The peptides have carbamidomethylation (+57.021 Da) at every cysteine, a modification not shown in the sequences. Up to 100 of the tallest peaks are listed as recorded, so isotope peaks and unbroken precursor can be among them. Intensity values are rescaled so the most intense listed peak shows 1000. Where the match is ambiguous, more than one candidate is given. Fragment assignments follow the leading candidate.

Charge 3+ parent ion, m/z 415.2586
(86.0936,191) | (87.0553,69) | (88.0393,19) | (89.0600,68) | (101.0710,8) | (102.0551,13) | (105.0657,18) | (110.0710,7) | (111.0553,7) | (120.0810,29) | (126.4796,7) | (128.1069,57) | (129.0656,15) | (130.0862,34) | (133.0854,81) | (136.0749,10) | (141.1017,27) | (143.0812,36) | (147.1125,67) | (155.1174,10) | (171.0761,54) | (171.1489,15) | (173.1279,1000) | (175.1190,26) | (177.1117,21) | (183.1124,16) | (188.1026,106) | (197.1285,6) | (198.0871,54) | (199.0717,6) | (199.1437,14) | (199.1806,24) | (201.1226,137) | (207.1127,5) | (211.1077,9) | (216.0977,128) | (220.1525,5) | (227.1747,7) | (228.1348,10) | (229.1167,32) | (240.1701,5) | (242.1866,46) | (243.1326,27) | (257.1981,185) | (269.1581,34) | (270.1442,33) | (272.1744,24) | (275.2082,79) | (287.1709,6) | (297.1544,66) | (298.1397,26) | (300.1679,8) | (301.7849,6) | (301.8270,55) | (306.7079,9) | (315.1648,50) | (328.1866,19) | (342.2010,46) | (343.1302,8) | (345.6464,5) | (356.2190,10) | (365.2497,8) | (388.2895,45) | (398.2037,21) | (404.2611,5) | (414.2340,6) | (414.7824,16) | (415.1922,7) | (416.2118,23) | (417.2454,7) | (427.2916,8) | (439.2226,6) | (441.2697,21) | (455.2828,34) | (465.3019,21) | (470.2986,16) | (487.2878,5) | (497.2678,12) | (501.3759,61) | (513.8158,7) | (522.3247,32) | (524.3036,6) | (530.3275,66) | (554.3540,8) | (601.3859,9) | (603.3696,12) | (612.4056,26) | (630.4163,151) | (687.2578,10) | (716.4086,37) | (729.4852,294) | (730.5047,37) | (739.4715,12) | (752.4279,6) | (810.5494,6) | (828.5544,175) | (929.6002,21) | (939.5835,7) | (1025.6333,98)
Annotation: 147.1125 y1, 275.2082 y2, 388.2895 y3, 501.3759 y4, 630.4163 y5, 729.4852 y6, 365.2497 y6^2, 828.5544 y7, 929.6002 y8, 465.3019 y8^2, 522.3247 y9^2, 201.1226 b2, 315.1648 b3, 130.0862 y1-17, 257.1981 y2-18, 612.4056 y5-18, 306.7079 y5-18^2, 810.5494 y7-18, 1025.6333 y9-18, 513.8158 y9-17^2, 183.1124 b2-18, 297.1544 b3-18, 298.1397 b3-17, 398.2037 b4-18, 497.2678 b5-18, 173.1279 a2, 287.1709 a3, 171.1489 internal VV-28, 188.1026 internal NT-28, 198.0871 internal NT-18, 199.1437 internal VV, 199.1806 internal LL-28, 211.1077 internal VE-18, 216.0977 internal NT, 227.1747 internal LL, 228.1348 internal IN, 229.1167 internal VE, 242.1866 internal LK, 243.1326 internal EL, 328.1866 internal VVE, 342.2010 internal VEL, 356.2190 internal ELL, 414.2340 internal NTVV, 441.2697 internal VVEL, 455.2828 internal VELL, 87.0553 Imm-N, 102.0551 Imm-E
Assignment: SINTVVELLKK [very strong, 99%]
Molecular formula: C56H102N14O17 | Intensity explained: 74% | Backbone bonds with an ion: 9 of 10 | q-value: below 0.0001 | Organism: Sordaria macrospora | Precursor neutral mass: 1242.754 Da

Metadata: The sample was sourced from Sordaria macrospora. Sample details: strain: R19027 (wild type); genotype: wild type; genome: PRJNA391581; material: mycelium; time: 7 days; medium: BMM liquid medium; method: trypsin digestion, pH 8. Cleaved with trypsin.